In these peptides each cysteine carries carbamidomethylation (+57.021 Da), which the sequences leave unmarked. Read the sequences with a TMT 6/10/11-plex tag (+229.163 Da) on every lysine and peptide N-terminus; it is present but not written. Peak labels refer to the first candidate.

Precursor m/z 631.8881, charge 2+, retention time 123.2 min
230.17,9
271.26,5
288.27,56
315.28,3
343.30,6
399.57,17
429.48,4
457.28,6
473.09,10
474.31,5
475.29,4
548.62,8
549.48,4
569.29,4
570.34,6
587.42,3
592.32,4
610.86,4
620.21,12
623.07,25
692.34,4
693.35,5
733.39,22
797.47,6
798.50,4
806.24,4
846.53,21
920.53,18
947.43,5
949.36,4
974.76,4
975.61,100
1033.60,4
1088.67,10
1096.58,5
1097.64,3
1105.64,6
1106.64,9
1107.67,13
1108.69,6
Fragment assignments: 271.26 [y2-NH3]; 288.27 [y2]; 315.28 [a1]; 343.30 [b1]; 457.28 [b2]; 592.32 [a3]; 620.21 [b3]; 623.07 [precursor-H2O^2]; 733.39 [b4]; 846.53 [b5]; 920.53 [y7]; 975.61 [b6]; 1088.67 [b7]
Suggested sequence: INYLLELR
Certainty: 0.99
PTMs: only the fixed ones
Molecular formula: C56[13C]4H100N13[15N]O15
Explained intensity: 64%
Bonds covered: 7 of 7
Measured neutral mass: 1261.762 Da
Residues whose order the peaks leave open: none

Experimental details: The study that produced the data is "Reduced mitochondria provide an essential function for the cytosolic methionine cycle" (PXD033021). Sample organism: Paratrimastix pyriformis. Sample conditions: material: cells; tmt channels: differential centrifugation subcellular fractions (LOPIT). The sample was digested using trypsin. These are CID spectra acquired on Orbitrap Fusion. Fragment m/z values are accurate only to about 0.5.